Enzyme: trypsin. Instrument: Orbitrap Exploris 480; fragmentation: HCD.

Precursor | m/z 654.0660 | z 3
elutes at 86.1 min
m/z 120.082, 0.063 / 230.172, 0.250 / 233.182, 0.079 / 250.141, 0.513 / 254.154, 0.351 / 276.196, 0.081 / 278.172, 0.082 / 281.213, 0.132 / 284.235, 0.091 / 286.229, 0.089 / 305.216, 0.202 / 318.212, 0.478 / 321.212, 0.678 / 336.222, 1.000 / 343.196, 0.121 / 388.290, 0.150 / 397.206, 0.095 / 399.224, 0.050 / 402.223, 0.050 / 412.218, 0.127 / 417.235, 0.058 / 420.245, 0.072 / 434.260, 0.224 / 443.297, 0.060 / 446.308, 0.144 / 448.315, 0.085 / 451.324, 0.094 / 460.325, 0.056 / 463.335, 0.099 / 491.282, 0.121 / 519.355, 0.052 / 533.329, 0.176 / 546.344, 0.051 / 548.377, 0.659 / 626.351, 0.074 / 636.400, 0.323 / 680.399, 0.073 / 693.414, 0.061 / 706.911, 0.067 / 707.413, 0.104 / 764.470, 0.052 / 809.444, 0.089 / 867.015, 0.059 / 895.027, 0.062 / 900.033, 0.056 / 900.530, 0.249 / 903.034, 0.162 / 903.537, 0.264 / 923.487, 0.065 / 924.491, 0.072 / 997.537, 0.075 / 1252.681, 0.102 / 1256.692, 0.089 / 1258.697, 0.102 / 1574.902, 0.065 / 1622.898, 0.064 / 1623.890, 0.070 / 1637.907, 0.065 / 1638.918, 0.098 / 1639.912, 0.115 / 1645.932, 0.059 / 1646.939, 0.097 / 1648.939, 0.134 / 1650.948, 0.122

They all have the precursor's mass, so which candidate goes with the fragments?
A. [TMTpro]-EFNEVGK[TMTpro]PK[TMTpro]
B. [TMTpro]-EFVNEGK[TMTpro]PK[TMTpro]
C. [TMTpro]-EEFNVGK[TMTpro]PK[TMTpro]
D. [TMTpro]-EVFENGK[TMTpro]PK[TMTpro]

D
Matched fragment ions of the b and y series: 6 for A, 7 for B, 6 for C and 9 for D.

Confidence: 0.99
Ion assignments: 120.08 (imm. F) | 305.22 (cleaved tag) | 434.26 (b1) | 451.32 (y1) | 519.36 (y4²⁺) | 533.33 (b2) | 548.38 (y2) | 680.40 (b3) | 706.91 (b7²⁺) | 707.41 (b7²⁺ M+1) | 809.44 (b4) | 923.49 (b5) | 924.49 (b5 M+1)